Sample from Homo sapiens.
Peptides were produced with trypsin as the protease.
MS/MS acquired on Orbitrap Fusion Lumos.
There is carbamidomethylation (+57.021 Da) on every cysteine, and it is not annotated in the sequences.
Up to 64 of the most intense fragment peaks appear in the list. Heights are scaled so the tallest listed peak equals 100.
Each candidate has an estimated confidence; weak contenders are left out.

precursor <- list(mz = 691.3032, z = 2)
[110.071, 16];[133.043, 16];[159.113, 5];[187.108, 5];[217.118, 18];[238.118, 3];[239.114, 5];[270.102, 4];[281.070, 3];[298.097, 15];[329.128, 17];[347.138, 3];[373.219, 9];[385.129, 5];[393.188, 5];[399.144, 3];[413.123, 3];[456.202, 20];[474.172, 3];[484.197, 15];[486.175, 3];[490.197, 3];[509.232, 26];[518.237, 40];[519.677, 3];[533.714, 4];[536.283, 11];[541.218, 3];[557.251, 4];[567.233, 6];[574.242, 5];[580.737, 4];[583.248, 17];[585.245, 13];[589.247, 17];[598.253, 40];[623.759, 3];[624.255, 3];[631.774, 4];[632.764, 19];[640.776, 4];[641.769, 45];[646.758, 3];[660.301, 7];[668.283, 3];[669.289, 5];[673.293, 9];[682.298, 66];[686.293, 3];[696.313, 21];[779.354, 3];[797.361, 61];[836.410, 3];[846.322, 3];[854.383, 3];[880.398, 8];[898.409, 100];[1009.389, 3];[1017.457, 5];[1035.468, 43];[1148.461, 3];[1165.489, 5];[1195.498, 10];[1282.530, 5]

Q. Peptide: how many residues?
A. Number of residues: 11.

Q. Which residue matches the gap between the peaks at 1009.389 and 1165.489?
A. The residue matching the gap of 156.100 is arginine (R), residue mass 156.101.

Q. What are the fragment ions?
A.
imm H 110.071
imm C(cam) 133.043
a2+ 159.113
b2+ 187.108
y2+ 217.118
int HT 239.114
int CH-CO 270.102
int CH 298.097
b3-H2O+ 329.128
b3+ 347.138
y3+ 373.219
int SCH 385.129
int CHT 399.144
a4+ 456.202
b4+ 484.197
int SCHT 486.175
y8-H2O++ 509.232
y8++ 518.237
y4+ 536.283
a5+ 557.251
b5-H2O+ 567.233
b9-H2O++ 574.242
b9++ 583.248
b5+ 585.245
y9-H2O++ 589.247
y9++ 598.253
b10++ 631.774
y10-H2O++ 632.764
y10++ 641.769
b6-H2O+ 668.283
prec-H2O++ 682.298
b6+ 686.293
y5+ 696.313
y6-H2O+ 779.354
y6+ 797.361
b7+ 846.322
y7-H2O+ 880.398
y7+ 898.409
b8+ 1009.389
y8-H2O+ 1017.457
y8+ 1035.468
b9-NH3+ 1148.461
b9+ 1165.489
y9+ 1195.498
y10+ 1282.530

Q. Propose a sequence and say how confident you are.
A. VSCHTTCYRPT - 0.99